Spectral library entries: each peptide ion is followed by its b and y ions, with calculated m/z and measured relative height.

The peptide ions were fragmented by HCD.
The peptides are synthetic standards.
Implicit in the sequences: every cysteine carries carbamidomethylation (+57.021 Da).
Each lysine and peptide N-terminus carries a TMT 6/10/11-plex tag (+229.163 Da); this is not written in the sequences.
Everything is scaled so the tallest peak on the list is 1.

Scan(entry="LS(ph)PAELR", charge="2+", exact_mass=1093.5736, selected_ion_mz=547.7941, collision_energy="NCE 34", msms={175.12: (0.40, "y1"), 288.20: (0.98, "y2"), 343.25: (0.19, "b1"), 417.25: (0.05, "y3"), 488.28: (0.02, "y4"), 510.25: (0.17, "b2"), 585.34: (1.00, "y5"), 678.34: (0.06, "b4"), 807.39: (0.21, "b5"), 920.47: (0.04, "b6")})

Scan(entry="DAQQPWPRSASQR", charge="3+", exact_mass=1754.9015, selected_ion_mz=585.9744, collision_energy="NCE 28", msms={175.12: (0.84, "y1"), 345.20: (0.43, "b1"), 401.22: (0.10, "y7++"), 416.23: (0.20, "b2"), 461.25: (0.04, "y4"), 542.79: (0.19, "y9++"), 544.29: (0.55, "b3"), 548.28: (0.12, "y5"), 604.82: (0.15, "b8++"), 670.84: (0.05, "y11++"), 672.35: (1.00, "b4"), 706.36: (0.51, "y12++"), 727.37: (0.13, "b11++"), 791.40: (0.38, "b12++")})

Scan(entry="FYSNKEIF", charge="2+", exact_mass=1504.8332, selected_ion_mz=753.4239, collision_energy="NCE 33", msms={377.24: (0.27, "b1"), 540.30: (0.11, "b2"), 549.82: (0.10, "b5++"), 614.34: (1.00, "b6++"), 627.33: (0.06, "b3"), 670.88: (0.71, "b7++"), 741.38: (0.05, "b4"), 765.47: (0.07, "y4"), 879.51: (0.07, "y5"), 966.55: (0.17, "y6"), 1129.61: (0.23, "y7")})